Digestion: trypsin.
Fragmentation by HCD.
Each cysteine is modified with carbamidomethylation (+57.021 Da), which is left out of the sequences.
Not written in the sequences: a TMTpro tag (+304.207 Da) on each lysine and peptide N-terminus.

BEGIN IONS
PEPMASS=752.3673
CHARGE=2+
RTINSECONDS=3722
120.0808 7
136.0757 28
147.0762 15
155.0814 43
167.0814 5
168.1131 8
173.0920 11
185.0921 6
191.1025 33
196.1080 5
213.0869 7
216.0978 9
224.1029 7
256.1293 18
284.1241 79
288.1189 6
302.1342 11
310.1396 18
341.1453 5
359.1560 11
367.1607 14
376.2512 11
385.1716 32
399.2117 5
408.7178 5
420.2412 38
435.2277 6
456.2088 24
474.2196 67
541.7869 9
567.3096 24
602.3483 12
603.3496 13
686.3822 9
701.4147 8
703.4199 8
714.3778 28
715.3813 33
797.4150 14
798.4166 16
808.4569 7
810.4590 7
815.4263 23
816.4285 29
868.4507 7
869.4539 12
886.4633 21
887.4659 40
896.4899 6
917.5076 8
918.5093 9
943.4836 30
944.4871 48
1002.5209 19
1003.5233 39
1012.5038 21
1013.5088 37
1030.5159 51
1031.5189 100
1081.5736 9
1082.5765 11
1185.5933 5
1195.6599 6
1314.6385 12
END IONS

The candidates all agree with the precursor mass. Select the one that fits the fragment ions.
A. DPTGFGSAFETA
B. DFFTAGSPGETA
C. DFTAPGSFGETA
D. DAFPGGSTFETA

Answer: B
Tally of matched b and y ions: 2 for A, 9 for B, 3 for C and 2 for D.

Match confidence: confident
Peak identities: 120.0808 (Imm-F) | 173.0920 (y2-H2O) | 191.1025 (y2) | 216.0978 (AGS internal) | 284.1241 (PGE internal) | 288.1189 (GET internal) | 302.1342 (y3-H2O) | 359.1560 (y4-H2O) | 385.1716 (PGET internal) | 420.2412 (b1) | 456.2088 (y5-H2O) | 474.2196 (y5) | 567.3096 (b2) | 686.3822 (a3) | 714.3778 (b3) | 797.4150 (b4-H2O) | 815.4263 (b4) | 868.4507 (b5-H2O) | 886.4633 (b5) | 943.4836 (b6) | 1002.5209 (a7) | 1012.5038 (b7-H2O) | 1030.5159 (b7)